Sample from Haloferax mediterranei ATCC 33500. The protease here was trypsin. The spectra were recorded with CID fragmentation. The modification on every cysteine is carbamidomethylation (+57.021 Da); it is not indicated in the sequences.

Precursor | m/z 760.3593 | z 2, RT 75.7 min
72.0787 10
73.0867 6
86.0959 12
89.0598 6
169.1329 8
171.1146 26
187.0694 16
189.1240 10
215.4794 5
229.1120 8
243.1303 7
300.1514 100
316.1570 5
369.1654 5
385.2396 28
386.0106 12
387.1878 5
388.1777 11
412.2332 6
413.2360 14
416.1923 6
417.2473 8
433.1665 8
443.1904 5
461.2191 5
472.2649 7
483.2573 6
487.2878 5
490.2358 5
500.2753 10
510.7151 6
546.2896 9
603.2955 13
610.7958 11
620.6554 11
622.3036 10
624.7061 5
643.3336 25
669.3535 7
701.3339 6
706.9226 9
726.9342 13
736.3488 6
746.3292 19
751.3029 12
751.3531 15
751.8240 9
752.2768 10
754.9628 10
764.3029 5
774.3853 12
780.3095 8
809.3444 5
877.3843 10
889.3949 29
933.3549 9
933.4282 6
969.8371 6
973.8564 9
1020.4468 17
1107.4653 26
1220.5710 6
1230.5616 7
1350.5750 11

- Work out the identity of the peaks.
  m/z 86.0959: Imm-L/I
m/z 171.1146: b2
m/z 300.1514: b3
m/z 387.1878: int GEIS
m/z 413.2360: b4
m/z 417.2473: y3
m/z 500.2753: b5
m/z 546.2896: y4
m/z 610.7958: y10++
m/z 643.3336: y5
m/z 746.3292: b7
m/z 751.3531: p-H2O++
m/z 774.3853: y6
m/z 877.3843: b8
m/z 889.3949: y7
m/z 1020.4468: y8
m/z 1107.4653: y9
m/z 1220.5710: y10

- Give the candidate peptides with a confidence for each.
  LGEISMDMPELER 99%

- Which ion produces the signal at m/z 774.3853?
  Identity of m/z 774.3853: y6 - the last 6 residues (MPELER), charge 1+.

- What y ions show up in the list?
  y3, y4, y5, y6, y7, y8, y9 and y10.

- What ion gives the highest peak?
  The ion b3 gives the peak at m/z 300.1514; it corresponds to the first 3 residues (LGE), charge 1+.

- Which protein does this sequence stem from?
  Elongation factor 2 (tef2, I3R1H0), residues 504 to 516.